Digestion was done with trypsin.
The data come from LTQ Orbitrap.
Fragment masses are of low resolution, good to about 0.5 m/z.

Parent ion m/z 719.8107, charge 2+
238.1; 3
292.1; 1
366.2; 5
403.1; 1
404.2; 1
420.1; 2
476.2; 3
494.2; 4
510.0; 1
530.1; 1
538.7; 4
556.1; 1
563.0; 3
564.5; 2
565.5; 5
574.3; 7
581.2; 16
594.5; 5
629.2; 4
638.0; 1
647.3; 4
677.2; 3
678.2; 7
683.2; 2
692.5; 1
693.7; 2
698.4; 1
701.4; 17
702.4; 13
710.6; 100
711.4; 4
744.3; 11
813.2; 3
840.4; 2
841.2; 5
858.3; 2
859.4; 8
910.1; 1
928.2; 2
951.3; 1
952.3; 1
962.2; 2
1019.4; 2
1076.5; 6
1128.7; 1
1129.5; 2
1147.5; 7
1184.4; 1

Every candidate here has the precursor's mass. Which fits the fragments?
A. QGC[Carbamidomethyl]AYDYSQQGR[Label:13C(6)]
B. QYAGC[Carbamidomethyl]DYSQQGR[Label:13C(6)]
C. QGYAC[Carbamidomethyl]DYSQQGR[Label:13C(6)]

The answer is QYAGC[Carbamidomethyl]DYSQQGR[Label:13C(6)], option B.

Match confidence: 99%
Marked peaks: y2 = 238.1; y3 = 366.2; y4 = 494.2; y5 = 581.2; y6 = 744.3; y7 = 859.4; y8 = 1019.4; y9 = 1076.5; y9²⁺ = 538.7; y10 = 1147.5; y10²⁺ = 574.3; b7 = 858.3; y4-H2O = 476.2; b6-H2O = 677.2; b6-NH3 = 678.2; b7-NH3 = 841.2; parent-H2O²⁺ = 710.6